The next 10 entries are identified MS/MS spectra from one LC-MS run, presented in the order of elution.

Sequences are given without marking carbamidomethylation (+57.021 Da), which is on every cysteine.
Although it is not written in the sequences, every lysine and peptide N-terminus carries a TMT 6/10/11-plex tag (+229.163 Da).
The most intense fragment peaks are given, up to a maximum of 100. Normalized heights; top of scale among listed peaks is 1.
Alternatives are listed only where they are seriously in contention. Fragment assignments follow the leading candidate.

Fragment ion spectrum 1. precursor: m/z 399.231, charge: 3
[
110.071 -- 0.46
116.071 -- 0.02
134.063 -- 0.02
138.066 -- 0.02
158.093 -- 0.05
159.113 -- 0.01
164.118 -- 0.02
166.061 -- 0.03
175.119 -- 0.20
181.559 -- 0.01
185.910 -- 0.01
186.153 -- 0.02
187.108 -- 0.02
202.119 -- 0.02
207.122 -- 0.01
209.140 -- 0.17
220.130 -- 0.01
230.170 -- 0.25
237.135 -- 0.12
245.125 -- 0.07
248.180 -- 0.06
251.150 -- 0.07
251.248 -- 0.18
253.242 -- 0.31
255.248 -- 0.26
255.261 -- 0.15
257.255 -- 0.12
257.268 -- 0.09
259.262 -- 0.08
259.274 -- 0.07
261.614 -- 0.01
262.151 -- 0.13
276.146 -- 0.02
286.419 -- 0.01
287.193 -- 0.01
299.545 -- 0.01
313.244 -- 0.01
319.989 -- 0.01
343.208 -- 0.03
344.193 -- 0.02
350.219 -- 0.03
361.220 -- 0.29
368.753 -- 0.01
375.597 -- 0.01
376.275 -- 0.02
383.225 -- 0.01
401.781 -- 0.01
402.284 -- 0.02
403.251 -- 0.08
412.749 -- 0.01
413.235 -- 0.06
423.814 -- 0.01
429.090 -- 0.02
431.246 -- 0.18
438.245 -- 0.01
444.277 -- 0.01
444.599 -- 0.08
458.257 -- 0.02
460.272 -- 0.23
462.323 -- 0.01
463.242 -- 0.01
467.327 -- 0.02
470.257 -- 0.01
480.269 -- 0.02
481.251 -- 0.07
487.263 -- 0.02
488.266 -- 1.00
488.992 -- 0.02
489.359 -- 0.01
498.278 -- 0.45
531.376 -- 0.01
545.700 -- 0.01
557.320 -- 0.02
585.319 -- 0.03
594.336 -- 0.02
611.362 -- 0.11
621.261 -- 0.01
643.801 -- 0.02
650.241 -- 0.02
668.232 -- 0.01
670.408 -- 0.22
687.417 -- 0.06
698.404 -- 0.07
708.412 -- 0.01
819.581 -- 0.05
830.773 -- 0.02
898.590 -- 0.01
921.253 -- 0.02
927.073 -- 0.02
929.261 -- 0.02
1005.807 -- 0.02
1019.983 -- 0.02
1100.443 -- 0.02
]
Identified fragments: 110.071 immonium H, 158.093 y1-NH3, 159.113 internal VS-CO, 175.119 y1, 187.108 internal VS, 209.140 internal HV-CO, 230.170 tag ion, 237.135 internal HV, 245.125 y2-NH3, 251.150 internal LH, 262.151 y2, 287.193 b1, 343.208 y3-H2O, 344.193 y3-NH3, 350.219 internal LHV, 361.220 y3, 383.225 y7²⁺, 403.251 a3, 413.235 b3-H2O, 431.246 b3, 460.272 a4, 470.257 b4-H2O, 480.269 y4-H2O, 481.251 y4-NH3, 488.266 b4, 498.278 y4, 557.320 a5, 585.319 b5, 594.336 y5-NH3, 611.362 y5, 670.408 a6, 698.404 b6, 708.412 y6
Ranking: {"GGSGPLHVSR": "99%"}
Intensity explained: 67%

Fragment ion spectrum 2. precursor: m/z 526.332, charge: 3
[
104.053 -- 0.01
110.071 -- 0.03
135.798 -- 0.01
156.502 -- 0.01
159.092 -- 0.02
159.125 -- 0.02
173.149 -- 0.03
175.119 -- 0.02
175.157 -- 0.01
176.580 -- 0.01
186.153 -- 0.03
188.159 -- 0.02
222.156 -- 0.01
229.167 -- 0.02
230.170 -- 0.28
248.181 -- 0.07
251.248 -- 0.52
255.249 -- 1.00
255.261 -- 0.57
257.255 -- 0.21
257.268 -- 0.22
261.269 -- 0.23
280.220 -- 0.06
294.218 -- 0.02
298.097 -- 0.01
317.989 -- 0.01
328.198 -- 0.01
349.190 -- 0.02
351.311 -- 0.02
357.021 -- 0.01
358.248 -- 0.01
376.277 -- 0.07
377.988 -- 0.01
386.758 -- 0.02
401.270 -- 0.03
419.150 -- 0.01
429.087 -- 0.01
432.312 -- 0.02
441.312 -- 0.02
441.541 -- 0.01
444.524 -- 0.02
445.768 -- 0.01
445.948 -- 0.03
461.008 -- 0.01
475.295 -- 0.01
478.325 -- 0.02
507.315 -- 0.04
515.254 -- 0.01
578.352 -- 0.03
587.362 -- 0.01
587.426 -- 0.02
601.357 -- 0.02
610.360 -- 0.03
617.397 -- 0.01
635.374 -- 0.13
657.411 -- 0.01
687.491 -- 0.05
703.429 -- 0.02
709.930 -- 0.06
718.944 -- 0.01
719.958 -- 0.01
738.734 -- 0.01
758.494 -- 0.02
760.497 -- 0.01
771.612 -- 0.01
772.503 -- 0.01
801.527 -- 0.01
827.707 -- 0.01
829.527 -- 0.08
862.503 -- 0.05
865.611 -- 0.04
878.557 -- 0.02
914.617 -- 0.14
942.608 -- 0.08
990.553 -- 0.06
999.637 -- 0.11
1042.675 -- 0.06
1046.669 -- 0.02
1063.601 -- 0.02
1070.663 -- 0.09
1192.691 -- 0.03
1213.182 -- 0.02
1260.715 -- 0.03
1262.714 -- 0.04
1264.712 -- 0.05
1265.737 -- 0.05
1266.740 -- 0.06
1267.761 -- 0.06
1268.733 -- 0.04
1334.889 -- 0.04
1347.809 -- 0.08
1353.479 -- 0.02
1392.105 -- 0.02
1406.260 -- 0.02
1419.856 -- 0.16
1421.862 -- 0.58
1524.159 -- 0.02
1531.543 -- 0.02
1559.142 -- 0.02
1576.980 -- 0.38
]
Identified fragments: 104.053 immonium M, 230.170 tag ion, 294.218 b1²⁺, 358.248 b2²⁺, 376.277 y1, 386.758 b3²⁺, 507.315 y2, 578.352 y3, 587.426 b1, 601.357 b8²⁺, 635.374 y4, 687.491 a2, 772.503 b3, 829.527 b4, 862.503 y7, 914.617 a5, 942.608 b5, 990.553 y8, 999.637 b6, 1042.675 a7, 1070.663 b7, 1576.980 precursor
Ranking: {"KQGGLGAMK": "90%"}
Intensity explained: 26% | From protein: Peroxiredoxin-1 (A0A3Q2E4Z2)

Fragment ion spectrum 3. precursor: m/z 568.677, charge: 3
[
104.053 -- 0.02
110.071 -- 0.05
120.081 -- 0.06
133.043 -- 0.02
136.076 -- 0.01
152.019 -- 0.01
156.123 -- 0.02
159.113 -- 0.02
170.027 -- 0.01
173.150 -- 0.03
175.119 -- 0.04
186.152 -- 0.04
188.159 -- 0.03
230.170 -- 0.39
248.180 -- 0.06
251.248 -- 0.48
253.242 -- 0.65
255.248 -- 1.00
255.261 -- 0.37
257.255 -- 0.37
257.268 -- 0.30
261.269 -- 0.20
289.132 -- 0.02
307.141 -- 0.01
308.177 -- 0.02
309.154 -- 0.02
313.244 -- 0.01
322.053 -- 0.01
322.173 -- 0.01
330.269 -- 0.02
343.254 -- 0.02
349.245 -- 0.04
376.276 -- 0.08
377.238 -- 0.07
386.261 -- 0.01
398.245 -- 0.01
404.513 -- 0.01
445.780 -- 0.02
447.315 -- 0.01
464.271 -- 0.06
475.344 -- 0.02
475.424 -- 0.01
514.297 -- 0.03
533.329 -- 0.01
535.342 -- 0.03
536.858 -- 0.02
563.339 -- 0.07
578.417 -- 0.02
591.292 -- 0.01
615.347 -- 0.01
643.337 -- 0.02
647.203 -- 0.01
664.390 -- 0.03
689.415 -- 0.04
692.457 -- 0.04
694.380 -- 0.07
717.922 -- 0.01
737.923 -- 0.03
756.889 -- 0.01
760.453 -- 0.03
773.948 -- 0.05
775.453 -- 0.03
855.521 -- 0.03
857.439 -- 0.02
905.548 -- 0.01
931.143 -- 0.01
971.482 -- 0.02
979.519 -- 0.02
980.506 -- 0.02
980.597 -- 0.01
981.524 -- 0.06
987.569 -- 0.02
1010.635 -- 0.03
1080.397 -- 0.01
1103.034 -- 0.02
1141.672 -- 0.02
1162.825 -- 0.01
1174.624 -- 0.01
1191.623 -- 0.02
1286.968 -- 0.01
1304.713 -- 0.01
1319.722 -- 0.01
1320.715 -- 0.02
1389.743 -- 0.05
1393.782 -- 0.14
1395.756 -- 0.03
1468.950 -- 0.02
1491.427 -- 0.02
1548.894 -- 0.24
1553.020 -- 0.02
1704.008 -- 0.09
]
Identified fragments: 104.053 immonium M, 120.081 immonium F, 136.076 immonium Y, 230.170 tag ion, 349.245 a1, 376.276 y1, 377.238 b1, 464.271 b2, 535.342 a3, 563.339 b3, 664.390 y7²⁺, 694.380 b4, 857.439 b5, 971.482 b6, 1010.635 y4, 1141.672 y5, 1704.008 precursor
Ranking: {"FSVMYNKK": "90%"}
Intensity explained: 18% | From protein: Thiol methyltransferase 1A (A0A3Q2DLE0)

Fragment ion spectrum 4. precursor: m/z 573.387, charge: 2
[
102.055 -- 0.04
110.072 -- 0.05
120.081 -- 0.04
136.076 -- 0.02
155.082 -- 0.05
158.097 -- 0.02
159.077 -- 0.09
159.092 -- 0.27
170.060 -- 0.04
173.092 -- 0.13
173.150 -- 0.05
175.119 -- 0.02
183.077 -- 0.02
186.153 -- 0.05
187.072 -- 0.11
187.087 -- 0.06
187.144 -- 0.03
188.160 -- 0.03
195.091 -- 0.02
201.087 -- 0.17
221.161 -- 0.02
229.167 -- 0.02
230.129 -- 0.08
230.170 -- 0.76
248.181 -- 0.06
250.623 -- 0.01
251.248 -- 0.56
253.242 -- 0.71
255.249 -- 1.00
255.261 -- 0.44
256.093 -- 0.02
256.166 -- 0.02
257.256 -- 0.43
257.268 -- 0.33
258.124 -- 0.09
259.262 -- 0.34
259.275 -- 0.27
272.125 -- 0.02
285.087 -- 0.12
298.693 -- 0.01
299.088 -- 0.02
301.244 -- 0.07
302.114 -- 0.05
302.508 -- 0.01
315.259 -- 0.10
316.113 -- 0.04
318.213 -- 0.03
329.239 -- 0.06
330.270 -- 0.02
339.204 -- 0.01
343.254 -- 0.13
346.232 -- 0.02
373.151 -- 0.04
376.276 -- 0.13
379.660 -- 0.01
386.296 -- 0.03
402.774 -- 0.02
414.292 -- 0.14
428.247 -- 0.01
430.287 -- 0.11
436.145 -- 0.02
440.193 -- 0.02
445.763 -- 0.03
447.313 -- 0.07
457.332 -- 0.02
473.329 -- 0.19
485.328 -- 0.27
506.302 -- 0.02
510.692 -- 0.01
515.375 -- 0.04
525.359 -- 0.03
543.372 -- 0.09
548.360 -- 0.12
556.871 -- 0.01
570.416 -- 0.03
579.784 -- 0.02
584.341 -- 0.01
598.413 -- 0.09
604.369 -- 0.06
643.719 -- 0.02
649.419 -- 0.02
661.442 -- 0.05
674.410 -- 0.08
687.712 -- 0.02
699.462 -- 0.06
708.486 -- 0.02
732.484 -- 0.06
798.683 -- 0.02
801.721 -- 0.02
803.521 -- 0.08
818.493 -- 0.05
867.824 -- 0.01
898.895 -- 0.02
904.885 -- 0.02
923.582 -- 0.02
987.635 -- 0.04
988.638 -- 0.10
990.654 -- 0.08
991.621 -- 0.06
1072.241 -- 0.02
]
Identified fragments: 230.170 tag ion, 315.259 a1, 343.254 b1, 376.276 y1, 386.296 a2, 414.292 b2, 430.287 y2-NH3, 447.313 y2, 457.332 a3, 485.328 b3, 548.360 y3, 570.416 a4, 598.413 b4, 661.442 y4, 699.462 b5, 732.484 y5, 803.521 y6
Ranking: {"LAAITAK": "90%"}
Intensity explained: 23% | From protein: Large ribosomal subunit protein uL13 (A0A3Q2GHB8)

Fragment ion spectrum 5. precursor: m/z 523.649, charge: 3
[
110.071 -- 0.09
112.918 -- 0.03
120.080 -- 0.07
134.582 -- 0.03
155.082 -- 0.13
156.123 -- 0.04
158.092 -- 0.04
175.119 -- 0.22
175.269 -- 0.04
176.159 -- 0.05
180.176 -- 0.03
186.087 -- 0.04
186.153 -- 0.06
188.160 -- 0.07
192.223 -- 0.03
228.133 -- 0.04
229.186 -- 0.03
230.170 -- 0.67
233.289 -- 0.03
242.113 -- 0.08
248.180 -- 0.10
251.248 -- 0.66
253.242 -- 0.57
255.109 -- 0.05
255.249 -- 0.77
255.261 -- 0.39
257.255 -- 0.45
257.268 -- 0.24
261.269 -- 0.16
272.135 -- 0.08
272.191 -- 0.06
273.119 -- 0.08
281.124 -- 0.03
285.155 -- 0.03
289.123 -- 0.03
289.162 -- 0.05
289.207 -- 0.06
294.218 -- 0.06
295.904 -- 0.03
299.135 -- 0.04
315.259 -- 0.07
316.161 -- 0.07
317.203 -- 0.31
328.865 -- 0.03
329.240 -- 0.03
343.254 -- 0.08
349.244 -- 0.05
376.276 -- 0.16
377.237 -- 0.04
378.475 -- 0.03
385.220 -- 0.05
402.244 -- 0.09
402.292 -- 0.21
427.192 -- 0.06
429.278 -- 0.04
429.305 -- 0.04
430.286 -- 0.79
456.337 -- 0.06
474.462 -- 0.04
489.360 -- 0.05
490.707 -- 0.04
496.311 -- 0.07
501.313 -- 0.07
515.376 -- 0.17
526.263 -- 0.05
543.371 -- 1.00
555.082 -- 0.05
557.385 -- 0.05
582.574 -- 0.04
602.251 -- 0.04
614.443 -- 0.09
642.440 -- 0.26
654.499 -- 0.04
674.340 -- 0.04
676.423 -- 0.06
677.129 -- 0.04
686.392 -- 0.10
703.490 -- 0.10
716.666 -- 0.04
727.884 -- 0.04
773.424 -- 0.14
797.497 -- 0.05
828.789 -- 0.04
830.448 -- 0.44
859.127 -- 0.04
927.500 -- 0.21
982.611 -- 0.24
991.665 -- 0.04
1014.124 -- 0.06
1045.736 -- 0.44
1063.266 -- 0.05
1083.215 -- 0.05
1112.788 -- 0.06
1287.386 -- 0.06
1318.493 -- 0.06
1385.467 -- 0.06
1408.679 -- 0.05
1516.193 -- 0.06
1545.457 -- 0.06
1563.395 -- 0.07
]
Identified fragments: 158.092 y1-NH3, 175.119 y1, 230.170 tag ion, 242.113 internal PGS, 255.109 internal SGQ-H2O, 272.135 y2-NH3, 273.119 internal SGQ, 285.155 internal GQV, 289.162 y2, 289.207 a1, 299.135 internal PGSG, 317.203 b1, 385.220 y3-NH3, 402.244 y3, 402.292 a2, 427.192 internal PGSGQ, 430.286 b2, 501.313 y4, 515.376 a3, 526.263 internal PGSGQV, 543.371 b3, 614.443 a4, 642.440 b4, 686.392 y6, 773.424 y7, 830.448 y8, 927.500 y9
Ranking: {"SLLVPGSGQVINR": "99%"}
Intensity explained: 43% | From protein: ATP-binding cassette, sub-family D (ALD), member 3a (A0A3Q2CX80)

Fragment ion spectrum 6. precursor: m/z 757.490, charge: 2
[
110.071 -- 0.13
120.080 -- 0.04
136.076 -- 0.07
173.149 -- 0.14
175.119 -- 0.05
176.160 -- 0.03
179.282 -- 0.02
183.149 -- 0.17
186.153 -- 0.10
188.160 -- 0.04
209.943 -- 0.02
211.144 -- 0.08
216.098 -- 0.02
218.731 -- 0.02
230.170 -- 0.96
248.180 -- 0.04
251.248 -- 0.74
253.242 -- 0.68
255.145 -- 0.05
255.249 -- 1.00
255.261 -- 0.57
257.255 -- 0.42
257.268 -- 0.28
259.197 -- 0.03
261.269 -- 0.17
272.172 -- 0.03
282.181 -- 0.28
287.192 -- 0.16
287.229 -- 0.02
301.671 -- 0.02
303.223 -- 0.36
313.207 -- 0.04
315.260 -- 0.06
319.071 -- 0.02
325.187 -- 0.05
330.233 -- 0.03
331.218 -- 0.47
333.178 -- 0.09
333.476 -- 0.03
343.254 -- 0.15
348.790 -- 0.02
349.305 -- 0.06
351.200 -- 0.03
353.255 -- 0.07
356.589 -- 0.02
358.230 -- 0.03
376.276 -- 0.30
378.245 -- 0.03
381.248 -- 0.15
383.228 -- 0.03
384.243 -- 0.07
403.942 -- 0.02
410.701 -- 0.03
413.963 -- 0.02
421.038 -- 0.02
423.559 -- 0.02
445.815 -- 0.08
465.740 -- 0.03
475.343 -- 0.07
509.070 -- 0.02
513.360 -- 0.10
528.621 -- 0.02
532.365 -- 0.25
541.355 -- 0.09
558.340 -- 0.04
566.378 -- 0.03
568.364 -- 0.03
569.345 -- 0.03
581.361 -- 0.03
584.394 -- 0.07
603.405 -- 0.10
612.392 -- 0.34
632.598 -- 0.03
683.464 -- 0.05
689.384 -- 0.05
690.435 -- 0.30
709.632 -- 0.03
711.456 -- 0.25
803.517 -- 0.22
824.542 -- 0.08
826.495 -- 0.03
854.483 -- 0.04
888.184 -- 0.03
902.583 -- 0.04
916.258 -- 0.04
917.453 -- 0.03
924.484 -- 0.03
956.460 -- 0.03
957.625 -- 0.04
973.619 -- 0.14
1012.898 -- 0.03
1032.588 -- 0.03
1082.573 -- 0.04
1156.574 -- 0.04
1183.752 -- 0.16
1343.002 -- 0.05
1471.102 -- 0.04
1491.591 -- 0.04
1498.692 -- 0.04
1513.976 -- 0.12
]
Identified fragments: 216.098 internal SAG, 230.170 tag ion, 282.181 internal PIA, 303.223 a1, 331.218 b1, 376.276 y1, 381.248 internal PIAV, 475.343 y2, 513.360 a3, 532.365 y3, 541.355 b3, 581.361 internal PIAVIS, 584.394 a4, 603.405 y4, 612.392 b4, 683.464 a5, 690.435 y5, 711.456 b5, 803.517 y6, 824.542 b6, 902.583 y7, 973.619 y8, 1183.752 y10, 1513.976 precursor
Ranking: {"TPIAVISAGVK": "99%"}
Intensity explained: 41% | From protein: Zgc:136858 (A0A3Q2CQH3)

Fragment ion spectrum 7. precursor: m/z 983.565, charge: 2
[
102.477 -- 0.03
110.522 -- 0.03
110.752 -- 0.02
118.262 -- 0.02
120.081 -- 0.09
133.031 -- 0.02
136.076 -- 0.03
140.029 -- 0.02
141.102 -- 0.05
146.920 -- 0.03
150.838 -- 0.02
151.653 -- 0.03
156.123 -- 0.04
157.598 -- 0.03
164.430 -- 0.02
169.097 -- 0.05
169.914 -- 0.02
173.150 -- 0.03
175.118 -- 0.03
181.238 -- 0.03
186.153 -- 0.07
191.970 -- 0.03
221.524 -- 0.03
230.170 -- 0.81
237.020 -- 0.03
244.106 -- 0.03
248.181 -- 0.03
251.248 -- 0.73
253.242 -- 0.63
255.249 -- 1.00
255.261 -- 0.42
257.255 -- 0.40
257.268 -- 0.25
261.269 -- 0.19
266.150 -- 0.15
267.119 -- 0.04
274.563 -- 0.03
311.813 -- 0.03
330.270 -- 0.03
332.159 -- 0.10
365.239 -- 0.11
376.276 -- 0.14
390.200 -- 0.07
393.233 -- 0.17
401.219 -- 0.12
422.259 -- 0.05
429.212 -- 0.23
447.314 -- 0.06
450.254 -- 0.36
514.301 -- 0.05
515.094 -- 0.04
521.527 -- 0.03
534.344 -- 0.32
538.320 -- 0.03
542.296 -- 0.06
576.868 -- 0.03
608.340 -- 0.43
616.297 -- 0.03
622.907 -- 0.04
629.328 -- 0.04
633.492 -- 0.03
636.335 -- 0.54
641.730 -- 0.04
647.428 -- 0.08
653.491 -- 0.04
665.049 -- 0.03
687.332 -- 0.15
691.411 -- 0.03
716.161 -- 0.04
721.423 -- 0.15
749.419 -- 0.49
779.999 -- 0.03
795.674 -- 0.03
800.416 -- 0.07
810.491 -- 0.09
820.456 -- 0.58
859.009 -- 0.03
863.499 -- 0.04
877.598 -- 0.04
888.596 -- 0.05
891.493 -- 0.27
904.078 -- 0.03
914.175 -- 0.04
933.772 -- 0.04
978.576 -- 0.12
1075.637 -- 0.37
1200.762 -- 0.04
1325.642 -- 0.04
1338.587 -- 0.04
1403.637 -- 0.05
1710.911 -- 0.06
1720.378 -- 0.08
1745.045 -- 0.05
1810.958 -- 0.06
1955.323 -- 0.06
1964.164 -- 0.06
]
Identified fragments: 136.076 immonium Y, 230.170 tag ion, 266.150 internal APP, 332.159 internal PAY, 365.239 a1, 376.276 y1, 393.233 b1, 422.259 a2, 429.212 internal PPAY, 447.314 y2, 450.254 b2, 534.344 y3, 538.320 y8²⁺, 542.296 internal PPAYI, 608.340 a3, 629.328 internal PPAYIS, 636.335 b3, 647.428 y4, 721.423 a4, 749.419 b4, 810.491 y5, 820.456 b5, 863.499 a6, 891.493 b6, 978.576 y7, 1075.637 y8
Ranking: {"YGWLAAPPAYISAK": "99%"}
Intensity explained: 48%

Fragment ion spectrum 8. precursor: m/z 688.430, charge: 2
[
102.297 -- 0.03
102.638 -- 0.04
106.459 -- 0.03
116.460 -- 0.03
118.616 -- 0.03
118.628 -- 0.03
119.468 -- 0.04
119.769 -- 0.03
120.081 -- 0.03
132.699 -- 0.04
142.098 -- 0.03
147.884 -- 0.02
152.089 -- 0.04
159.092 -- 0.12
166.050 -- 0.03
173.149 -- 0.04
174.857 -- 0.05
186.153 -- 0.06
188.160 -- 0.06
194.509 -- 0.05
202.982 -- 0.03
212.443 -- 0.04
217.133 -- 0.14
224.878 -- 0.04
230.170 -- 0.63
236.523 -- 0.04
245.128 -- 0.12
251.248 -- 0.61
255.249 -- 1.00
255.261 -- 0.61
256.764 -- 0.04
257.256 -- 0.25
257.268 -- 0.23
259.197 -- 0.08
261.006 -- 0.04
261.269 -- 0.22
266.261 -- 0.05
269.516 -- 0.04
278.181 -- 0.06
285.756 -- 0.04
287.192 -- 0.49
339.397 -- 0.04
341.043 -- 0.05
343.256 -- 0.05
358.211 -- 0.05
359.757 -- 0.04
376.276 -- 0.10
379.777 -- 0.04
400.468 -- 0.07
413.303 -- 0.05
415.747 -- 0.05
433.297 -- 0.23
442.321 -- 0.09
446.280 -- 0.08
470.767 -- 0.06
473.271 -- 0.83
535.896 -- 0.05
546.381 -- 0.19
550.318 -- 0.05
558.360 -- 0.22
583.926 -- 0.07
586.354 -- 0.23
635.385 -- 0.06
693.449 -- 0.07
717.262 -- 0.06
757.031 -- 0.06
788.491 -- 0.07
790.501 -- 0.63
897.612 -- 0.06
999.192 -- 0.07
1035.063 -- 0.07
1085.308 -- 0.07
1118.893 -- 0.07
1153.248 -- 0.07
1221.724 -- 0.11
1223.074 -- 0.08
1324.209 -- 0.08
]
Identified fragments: 120.081 immonium F, 159.092 immonium W, 230.170 tag ion, 259.197 a1, 287.192 b1, 358.211 internal IPF, 376.276 y1, 433.297 y2, 473.271 b2, 546.381 y3, 558.360 a3, 586.354 b3, 693.449 y4, 790.501 y5
Ranking: {"GWIPFIGK": "99%"}
Intensity explained: 39%

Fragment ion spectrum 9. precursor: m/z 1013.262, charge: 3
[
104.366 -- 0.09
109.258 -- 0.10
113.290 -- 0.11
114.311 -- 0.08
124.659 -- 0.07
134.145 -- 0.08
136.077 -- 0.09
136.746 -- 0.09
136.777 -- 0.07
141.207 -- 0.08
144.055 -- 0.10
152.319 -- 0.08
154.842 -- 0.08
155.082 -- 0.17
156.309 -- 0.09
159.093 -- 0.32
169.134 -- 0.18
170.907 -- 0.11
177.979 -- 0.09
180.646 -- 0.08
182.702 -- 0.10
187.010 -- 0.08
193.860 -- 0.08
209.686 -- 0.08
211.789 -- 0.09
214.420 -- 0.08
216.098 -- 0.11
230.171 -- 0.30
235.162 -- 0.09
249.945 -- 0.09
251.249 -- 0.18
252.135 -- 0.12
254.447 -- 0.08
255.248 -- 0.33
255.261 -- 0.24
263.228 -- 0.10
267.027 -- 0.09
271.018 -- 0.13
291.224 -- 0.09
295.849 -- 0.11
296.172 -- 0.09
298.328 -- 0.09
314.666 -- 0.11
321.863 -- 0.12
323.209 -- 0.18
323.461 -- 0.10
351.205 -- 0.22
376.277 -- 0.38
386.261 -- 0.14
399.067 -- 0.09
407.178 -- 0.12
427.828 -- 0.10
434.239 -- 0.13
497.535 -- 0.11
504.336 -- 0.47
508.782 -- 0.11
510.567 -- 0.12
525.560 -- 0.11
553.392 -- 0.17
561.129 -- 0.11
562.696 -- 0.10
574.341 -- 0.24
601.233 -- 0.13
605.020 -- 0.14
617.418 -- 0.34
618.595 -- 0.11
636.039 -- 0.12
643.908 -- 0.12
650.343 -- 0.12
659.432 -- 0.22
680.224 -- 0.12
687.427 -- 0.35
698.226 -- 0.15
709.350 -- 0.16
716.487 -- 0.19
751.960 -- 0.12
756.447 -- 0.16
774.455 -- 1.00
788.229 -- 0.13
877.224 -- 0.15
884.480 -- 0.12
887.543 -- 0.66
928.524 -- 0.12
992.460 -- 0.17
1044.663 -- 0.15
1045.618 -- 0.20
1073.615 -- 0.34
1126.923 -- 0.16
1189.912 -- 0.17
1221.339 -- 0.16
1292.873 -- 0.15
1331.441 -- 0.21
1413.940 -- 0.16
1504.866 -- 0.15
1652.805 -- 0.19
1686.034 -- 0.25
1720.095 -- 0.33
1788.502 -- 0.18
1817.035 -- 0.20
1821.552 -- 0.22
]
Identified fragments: 159.093 immonium W, 230.171 tag ion, 252.135 internal PGP, 351.205 internal PGPV, 376.277 y1, 386.261 b2, 504.336 y2, 574.341 b4, 617.418 y3, 659.432 a5, 687.427 b5, 716.487 y4, 756.447 b6-H2O, 774.455 b6, 887.543 b7, 1044.663 y7, 1073.615 b8
Ranking: {"GVTSISLWPGPVQTELVSQLVIQK": "90%"}
Intensity explained: 34% | From protein: Dehydrogenase/reductase (SDR family) member 1 (A0A3Q2CI36)

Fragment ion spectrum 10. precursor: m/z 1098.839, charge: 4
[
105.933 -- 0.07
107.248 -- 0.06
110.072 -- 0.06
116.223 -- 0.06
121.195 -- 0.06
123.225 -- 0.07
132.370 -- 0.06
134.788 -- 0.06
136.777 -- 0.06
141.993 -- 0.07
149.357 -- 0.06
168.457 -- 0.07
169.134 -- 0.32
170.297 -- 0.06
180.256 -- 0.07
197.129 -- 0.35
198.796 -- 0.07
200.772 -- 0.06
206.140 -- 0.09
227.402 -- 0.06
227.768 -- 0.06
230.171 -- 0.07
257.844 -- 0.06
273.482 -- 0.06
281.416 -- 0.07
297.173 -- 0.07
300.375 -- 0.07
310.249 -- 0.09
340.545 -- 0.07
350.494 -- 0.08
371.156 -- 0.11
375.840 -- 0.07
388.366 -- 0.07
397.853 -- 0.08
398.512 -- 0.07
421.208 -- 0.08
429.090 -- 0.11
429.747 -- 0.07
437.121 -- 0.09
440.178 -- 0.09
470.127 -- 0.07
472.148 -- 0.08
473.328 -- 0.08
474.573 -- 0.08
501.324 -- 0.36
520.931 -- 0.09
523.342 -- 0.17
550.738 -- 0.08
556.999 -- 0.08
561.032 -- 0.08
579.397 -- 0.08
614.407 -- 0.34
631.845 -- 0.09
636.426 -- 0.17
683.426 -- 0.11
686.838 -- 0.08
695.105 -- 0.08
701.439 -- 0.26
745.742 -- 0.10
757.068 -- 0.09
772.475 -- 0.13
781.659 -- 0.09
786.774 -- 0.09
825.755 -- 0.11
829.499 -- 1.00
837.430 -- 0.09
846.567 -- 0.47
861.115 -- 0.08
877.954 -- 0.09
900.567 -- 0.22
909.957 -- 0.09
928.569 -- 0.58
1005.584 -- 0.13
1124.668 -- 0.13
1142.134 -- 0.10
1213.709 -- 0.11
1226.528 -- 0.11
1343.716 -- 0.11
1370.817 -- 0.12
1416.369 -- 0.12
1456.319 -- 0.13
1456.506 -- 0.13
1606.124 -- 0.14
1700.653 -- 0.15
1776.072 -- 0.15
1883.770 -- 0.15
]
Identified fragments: 110.072 immonium H, 230.171 tag ion, 371.156 internal PGTD, 473.328 a3, 501.324 b3, 523.342 y2, 614.407 b4, 636.426 y3, 683.426 b5-H2O, 701.439 b5, 772.475 b6, 829.499 b7, 846.567 y5, 900.567 a8, 928.569 b8, 1124.668 b10, 1213.709 y8
Ranking: {"SLAISAGVPVVPGTDSPISSMQEAHAFAQTYGFPIIFK": "90%"}
Intensity explained: 41%

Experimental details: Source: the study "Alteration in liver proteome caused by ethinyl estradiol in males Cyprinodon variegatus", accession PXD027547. The sample material stems from Cyprinodon variegatus. Sample conditions: run type: fraction series; material: liver; sex: male; TMT mix: 5 ethinyl estradiol 100 ng/L pools and 5 solvent control (DMSO) pools; time: 7 days exposure. Digestion: trypsin. Instrument for these spectra: LTQ Orbitrap Elite.